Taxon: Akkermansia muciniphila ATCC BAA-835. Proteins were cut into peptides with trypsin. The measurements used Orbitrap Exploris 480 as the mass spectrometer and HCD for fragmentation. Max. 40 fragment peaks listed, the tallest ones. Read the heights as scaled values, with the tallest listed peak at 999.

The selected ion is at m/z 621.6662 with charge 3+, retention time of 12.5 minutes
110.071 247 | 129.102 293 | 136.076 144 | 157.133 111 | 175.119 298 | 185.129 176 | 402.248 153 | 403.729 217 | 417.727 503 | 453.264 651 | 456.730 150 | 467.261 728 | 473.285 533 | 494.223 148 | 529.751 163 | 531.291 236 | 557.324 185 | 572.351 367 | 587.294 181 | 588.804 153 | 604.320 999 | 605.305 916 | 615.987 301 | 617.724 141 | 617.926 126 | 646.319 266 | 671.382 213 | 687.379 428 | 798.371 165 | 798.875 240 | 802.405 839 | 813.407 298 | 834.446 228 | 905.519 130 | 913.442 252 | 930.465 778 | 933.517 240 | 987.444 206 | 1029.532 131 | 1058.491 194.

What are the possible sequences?
1. RKKEEYVQDDVALNR | 0.99

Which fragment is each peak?
mz,ion
802.405,y(7)
930.465,y(8)
467.261,b(7)(2+)
473.285,y(4)
417.727,b(6)(2+)
687.379,y(6)
572.351,y(5)
615.987,parent-NH3(3+)
175.119,y(1)
646.319,b(10)(2+)
913.442,y(8)-NH3
933.517,b(7)
531.291,b(8)(2+)
834.446,b(6)
671.382,b(5)
185.129,AL internal
588.804,b(9)(2+)
402.248,y(3)
456.730,y(8)-H2O(2+)
136.076,imm. Y
1029.532,y(9)
905.519,a(7)
157.133,AL-CO internal

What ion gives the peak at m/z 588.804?
What appears at m/z 588.804 is b(9)(2+), namely the first 9 residues (RKKEEYVQD), charge 2+.

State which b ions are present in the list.
b5, b6, b7, b8, b9 and b10.